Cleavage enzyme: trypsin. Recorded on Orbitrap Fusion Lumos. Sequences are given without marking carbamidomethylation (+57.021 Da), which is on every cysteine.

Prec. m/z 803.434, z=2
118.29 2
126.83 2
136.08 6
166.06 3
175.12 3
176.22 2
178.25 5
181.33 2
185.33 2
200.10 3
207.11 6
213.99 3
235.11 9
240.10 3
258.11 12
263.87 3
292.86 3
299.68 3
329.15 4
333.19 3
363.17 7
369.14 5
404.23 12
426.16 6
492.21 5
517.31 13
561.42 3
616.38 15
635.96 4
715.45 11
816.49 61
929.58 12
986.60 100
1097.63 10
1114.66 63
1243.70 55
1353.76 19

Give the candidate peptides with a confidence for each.
* YAQEQGITVVIATGR - almost certain

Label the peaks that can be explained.
136.08 imm(Y) | 175.12 y(1) | 207.11 a(2) | 235.11 b(2) | 240.10 internal QE-H2O | 258.11 internal QE | 329.15 internal AQE | 333.19 y(3) | 363.17 b(3) | 404.23 y(4) | 492.21 b(4) | 517.31 y(5) | 616.38 y(6) | 715.45 y(7) | 816.49 y(8) | 929.58 y(9) | 986.60 y(10) | 1097.63 y(11)-NH3 | 1114.66 y(11) | 1243.70 y(12) | 1353.76 y(13)-H2O